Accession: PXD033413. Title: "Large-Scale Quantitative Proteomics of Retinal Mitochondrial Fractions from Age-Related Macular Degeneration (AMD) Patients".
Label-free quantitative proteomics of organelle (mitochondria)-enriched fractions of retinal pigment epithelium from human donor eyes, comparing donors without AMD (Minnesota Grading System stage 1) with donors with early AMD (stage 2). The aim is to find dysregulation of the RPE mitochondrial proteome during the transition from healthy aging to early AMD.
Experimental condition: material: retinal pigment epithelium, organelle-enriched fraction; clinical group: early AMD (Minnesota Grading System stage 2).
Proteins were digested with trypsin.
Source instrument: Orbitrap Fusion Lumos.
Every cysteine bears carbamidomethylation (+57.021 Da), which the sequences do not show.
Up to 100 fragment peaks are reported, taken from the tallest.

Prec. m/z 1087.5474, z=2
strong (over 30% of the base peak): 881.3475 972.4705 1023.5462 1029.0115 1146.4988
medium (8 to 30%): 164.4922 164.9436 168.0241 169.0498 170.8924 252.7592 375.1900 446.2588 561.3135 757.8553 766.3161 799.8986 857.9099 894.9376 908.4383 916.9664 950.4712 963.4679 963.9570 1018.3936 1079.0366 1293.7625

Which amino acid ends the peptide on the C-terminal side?
The residue is valine (V).

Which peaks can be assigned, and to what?
1293.76 is y12, 766.32 is b6, 881.35 is b7 +D, 1018.39 is b8 +H, 1146.50 is b9 +K, 757.86 is b13++, 857.91 is b15++ +SL, 908.44 is b16++ +T, 972.47 is b17++ +Q, 1029.01 is b18++ +I, 963.47 is b17-H2O++, 963.96 is b17-NH3++, 1079.04 is precursor-NH3++

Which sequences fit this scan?
TMDRFDDHKGPTISLTQIV
Conf.: secure
Other contenders: nothing close

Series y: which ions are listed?
y12.

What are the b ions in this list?
b6, b7, b8, b9, b13, b15, b16, b17 and b18.

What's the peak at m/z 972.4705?
Ion b17++ is the peak at m/z 972.4705: the first 17 residues (TMDRFDDHKGPTISLTQ), charge 2+.

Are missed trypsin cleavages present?
2 found, after R4 and K9.